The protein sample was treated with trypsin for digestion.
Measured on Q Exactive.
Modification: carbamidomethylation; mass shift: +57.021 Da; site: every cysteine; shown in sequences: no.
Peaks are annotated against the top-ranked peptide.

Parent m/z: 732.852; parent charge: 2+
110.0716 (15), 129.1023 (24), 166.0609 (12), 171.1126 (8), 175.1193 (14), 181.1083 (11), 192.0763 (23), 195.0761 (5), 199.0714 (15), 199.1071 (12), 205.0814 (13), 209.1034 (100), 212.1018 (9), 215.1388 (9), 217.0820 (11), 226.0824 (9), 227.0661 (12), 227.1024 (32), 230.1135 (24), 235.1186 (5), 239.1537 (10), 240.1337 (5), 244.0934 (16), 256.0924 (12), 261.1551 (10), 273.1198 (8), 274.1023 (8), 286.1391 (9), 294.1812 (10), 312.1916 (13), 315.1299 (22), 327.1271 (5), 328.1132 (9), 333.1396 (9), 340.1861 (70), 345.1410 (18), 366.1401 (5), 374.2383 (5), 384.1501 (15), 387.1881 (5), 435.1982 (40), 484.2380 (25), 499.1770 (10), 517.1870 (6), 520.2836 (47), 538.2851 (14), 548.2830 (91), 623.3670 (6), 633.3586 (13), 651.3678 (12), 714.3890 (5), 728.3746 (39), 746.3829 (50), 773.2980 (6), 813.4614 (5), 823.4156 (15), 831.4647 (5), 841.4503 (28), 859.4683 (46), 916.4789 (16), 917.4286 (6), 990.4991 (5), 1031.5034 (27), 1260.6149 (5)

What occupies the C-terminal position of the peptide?
A = alanine.

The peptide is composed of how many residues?
14 amino acid residues.

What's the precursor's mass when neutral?
Using (m/z − 1.00728) × 2, the mass is 1463.689 Da.

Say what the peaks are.
209.1034 b2; 548.2830 b5; 340.1861 internal-PEL; 746.3829 b7; 520.2836 a5; 859.4683 b8; 435.1982 b4; 728.3746 b7-18; 227.1024 internal-PE; 841.4503 b8-18; 1031.5034 b10; 484.2380 internal-PTIGD; 230.1135 internal-TQ; 315.1299 y3-18; 345.1410 internal-DTQ; 244.0934 internal-QD; 916.4789 b9; 110.0716 Imm-H; 199.0714 internal-DT-18; 538.2851 internal-PELPT; 205.0814 y2; 312.1916 internal-LPT; 651.3678 internal-PELPTI; 199.1071 internal-PT; 256.0924 internal-GDT-18; 181.1083 a2; 217.0820 internal-DT; 294.1812 internal-LPT-18; 333.1396 y3; 215.1388 internal-TI; 212.1018 internal-TQ-18; 286.1391 internal-IGD; 274.1023 internal-GDT; 171.1126 internal-IG; 917.4286 y9; 1260.6149 b12; 387.1881 internal-TIGD; 235.1186 internal-HP; 327.1271 internal-DTQ-18

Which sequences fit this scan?
AHPELPTIGDTQDA
Match probability: 99%

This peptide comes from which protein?
Glycerol-3-phosphate dehydrogenase [NAD(+)] (LOC102656448, A0A7M7GPG1), residues 348 to 361.

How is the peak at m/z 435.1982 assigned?
The ion b4 gives the peak at m/z 435.1982; it corresponds to the first 4 residues (AHPE), charge 1+.

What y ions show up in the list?
y2, y3 and y9.

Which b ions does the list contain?
b2, b4, b5, b7, b8, b9, b10 and b12.